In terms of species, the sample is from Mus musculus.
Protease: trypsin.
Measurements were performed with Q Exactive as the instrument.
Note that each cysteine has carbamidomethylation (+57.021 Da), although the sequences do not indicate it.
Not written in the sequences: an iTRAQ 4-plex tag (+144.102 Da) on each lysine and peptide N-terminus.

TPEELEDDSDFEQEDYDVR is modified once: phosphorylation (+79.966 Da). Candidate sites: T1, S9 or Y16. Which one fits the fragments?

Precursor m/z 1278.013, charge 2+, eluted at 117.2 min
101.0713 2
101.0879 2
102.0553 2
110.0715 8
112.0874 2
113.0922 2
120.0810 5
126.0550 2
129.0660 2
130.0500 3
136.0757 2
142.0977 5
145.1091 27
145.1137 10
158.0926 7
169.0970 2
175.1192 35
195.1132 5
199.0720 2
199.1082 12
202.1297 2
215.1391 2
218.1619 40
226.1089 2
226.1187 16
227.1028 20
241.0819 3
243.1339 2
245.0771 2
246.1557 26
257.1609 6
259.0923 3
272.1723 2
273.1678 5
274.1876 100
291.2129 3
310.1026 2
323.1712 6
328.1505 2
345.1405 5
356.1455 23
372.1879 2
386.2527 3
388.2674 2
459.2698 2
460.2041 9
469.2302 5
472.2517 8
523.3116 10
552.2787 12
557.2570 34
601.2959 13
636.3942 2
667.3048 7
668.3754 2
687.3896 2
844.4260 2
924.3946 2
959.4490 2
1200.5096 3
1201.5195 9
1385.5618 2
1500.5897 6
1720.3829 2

The modification must be on S9, not on Y16, to fit y4 at 552.2787, y5 at 667.3048 and y9 at 1200.5096. b1 at 246.1557, b3 at 472.2517 and b4 at 601.2959 can be explained by S9 but not by T1. TPEELEDDS[Phospho]DFEQEDYDVR, modified at S9.

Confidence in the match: near certain
Ion assignments: 101.0713 is imm(Q), 102.0553 is imm(E), 112.0874 is imm(R-NH3), 120.0810 is imm(F), 136.0757 is imm(Y), 145.1091 is whole tag, 158.0926 is y1-NH3, 175.1192 is y1, 199.1082 is internal PE-CO, 215.1391 is internal EL-CO, 218.1619 is a1, 227.1028 is internal PE, 241.0819 is internal EE-H2O, 243.1339 is internal EL, 245.0771 is internal ED, 246.1557 is b1, 257.1609 is y2-NH3, 259.0923 is internal EE, 274.1876 is y2, 356.1455 is internal PEE, 372.1879 is y3-NH3, 469.2302 is internal PEEL, 472.2517 is b3, 552.2787 is y4, 601.2959 is b4, 667.3048 is y5, 1200.5096 is y9